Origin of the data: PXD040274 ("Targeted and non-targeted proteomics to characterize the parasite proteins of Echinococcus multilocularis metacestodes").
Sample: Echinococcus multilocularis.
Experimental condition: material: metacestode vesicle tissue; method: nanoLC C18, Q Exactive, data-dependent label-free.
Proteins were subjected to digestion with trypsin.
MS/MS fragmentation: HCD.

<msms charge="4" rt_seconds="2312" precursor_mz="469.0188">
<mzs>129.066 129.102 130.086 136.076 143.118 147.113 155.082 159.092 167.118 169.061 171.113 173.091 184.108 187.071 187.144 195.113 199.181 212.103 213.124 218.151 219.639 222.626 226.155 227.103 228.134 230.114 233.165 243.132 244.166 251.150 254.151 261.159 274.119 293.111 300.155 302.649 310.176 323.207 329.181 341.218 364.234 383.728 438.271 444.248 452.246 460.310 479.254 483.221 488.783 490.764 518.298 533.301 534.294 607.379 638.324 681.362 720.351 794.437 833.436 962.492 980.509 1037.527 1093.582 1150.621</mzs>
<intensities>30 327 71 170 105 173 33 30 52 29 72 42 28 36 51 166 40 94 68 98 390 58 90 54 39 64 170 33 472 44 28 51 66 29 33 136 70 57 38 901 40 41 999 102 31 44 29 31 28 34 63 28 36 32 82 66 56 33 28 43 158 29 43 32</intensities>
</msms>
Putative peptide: FLKEYLEGLGATIPPPK (confidence 99%)
Calculated mass: 1872.0397 Da
Mass error: +3.4 ppm
Intensity explained: 77%
Measured neutral mass: 1872.046 Da
Order taken from the database: F1-L2, K3-E4, E7-G8, A11-I13
Peaks accounted for:
ion	m/z
internal GA	129.066
y1-H2O	129.102
y1-NH3	130.086
Y immonium	136.076
y1	147.113
internal AT-H2O	155.082
internal PP-CO	167.118
internal EG-H2O	169.061
y3++	171.113
internal AT	173.091
internal EG	187.071
internal PP	195.113
internal GAT-H2O	212.103
y4++	219.639
y2-H2O	226.155
internal GLG	228.134
internal GAT	230.114
a2	233.165
internal LE	243.132
y2	244.166
b2	261.159
internal EY	293.111
internal LEG	300.155
y3-H2O	323.207
y3	341.218
y4	438.271
b4	518.298
internal LKEY	534.294
b5	681.362
b6	794.437
b8-H2O	962.492
b8	980.509
b9	1093.582
b10	1150.621